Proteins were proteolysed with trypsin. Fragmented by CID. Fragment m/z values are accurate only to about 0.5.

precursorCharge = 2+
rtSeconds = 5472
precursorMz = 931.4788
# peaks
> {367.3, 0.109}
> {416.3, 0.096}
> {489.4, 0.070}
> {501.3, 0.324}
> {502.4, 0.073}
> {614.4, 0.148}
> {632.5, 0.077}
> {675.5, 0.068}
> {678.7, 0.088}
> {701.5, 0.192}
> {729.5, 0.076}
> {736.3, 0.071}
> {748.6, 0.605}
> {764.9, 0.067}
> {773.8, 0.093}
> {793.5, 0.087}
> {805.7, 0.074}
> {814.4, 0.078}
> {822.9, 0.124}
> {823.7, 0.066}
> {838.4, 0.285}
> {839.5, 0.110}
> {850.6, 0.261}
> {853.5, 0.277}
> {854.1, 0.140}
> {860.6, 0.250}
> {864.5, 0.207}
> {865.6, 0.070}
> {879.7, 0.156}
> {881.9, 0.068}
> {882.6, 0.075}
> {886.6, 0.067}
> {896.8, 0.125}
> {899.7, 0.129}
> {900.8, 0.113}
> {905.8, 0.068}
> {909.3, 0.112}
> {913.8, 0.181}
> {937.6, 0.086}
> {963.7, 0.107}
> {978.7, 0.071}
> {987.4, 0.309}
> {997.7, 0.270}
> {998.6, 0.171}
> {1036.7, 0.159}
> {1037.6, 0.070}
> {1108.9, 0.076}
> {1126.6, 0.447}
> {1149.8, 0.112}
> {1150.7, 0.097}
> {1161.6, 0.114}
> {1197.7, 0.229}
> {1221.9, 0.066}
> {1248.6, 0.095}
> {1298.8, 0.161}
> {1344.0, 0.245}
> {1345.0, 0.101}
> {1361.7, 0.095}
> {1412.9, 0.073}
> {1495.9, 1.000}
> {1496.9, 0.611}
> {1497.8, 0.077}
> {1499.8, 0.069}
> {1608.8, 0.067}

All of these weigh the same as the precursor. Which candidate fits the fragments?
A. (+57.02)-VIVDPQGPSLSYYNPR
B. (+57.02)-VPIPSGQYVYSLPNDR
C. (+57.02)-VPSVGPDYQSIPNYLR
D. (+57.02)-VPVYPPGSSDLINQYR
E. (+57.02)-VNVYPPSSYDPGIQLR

B
Count the b and y ions that match: 2 for A, 17 for B, 2 for C, 3 for D and 3 for E.

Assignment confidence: 85%
Identified fragments:
* 367.3 = b3
* 501.3 = y4
* 502.4 = y4 iso1
* 614.4 = y5
* 701.5 = y6
* 748.6 = y13^2
* 853.5 = y15^2
* 864.5 = y7
* 865.6 = y7 iso1
* 882.6 = b8-NH3
* 899.7 = b8
* 963.7 = y8
* 1126.6 = y9
* 1161.6 = b10
* 1361.7 = b12
* 1495.9 = y13
* 1496.9 = y13 iso1
* 1608.8 = y14